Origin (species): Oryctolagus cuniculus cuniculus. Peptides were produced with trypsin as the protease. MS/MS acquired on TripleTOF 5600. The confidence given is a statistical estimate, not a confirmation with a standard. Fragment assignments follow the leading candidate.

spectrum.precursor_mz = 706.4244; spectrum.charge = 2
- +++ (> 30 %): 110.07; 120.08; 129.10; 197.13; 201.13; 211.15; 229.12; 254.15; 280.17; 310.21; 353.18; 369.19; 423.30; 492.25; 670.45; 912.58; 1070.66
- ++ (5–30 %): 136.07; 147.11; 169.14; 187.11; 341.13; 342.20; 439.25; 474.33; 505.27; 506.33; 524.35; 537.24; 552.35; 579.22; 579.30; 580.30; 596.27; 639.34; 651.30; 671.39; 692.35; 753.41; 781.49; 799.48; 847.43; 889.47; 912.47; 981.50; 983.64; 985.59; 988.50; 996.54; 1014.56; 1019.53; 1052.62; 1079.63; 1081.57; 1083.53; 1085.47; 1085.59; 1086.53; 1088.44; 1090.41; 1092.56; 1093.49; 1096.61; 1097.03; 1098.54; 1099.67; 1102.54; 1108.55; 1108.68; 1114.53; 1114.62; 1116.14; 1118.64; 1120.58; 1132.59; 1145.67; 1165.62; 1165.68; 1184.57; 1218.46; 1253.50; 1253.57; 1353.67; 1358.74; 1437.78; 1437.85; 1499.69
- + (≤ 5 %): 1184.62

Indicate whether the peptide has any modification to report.
Modifications to report: none.

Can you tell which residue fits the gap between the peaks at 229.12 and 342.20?
Spacing 113.08 -> leucine or isoleucine (L/I), residue mass 113.08.

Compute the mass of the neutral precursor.
1410.834 Da, obtained as 2 × (m/z − 1.00728).

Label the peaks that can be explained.
147.11 = y1 | 474.33 = y4 | 670.45 = y6 | 799.48 = y7 | 912.58 = y8 | 1070.66 = y10 | 229.12 = b2 | 342.20 = b3 | 129.10 = y1-H2O | 781.49 = y7-H2O | 1052.62 = y10-H2O | 201.13 = a2 | 310.21 = internal PVL | 423.30 = internal PVLL | 439.25 = internal LEPV | 524.35 = internal PVLLT

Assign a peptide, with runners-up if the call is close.
LDLSALEPVLLTK
Confidence: almost certain

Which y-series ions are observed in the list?
y1, y4, y6, y7, y8 and y10.

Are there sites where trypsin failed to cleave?
Missed cleavages: none.

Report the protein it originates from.
Dynein axonemal heavy chain 6 (DNAH6, G1SYH9), residues 2711 to 2723.

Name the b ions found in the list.
b2 and b3.